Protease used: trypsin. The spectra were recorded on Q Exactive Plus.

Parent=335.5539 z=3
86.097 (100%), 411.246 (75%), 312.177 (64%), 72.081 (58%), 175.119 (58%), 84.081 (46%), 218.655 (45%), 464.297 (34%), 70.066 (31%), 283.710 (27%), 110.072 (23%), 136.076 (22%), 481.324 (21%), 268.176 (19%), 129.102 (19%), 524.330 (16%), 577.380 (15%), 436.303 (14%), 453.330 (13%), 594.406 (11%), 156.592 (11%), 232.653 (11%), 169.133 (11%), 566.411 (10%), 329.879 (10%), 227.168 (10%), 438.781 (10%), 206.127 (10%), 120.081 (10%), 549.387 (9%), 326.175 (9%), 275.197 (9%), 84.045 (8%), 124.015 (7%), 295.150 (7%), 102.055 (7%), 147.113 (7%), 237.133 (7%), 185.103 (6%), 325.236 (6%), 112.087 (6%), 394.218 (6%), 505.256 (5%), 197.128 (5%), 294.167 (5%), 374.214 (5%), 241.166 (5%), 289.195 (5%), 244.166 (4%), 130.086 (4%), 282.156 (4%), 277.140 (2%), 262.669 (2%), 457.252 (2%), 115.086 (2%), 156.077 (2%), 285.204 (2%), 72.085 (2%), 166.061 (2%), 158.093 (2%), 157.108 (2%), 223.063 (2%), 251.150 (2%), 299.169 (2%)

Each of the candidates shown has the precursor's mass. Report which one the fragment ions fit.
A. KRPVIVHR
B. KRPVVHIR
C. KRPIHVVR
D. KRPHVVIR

The answer is A, KRPVIVHR.

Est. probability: 0.99
Assignments: 70.066 [immonium P], 72.081 [immonium V], 84.081 [immonium K-NH3], 86.097 [immonium L/I], 110.072 [immonium H], 112.087 [immonium R-NH3], 156.592 [y2^2+], 157.108 [y1-H2O], 158.093 [y1-NH3], 169.133 [int(PV-CO)], 175.119 [y1], 197.128 [int(PV)], 206.127 [y3^2+], 232.653 [b4-NH3^2+], 237.133 [int(VH)], 241.166 [b4^2+], 262.669 [y4^2+], 268.176 [b2-NH3], 285.204 [b2], 289.195 [b5-NH3^2+], 294.167 [y2-H2O], 295.150 [y2-NH3], 312.177 [y2], 329.879 [prec-NH3^3+], 394.218 [y3-NH3], 411.246 [y3], 438.781 [y7^2+], 453.330 [a4], 464.297 [b4-NH3], 481.324 [b4], 524.330 [y4], 566.411 [a5], 577.380 [b5-NH3], 594.406 [b5]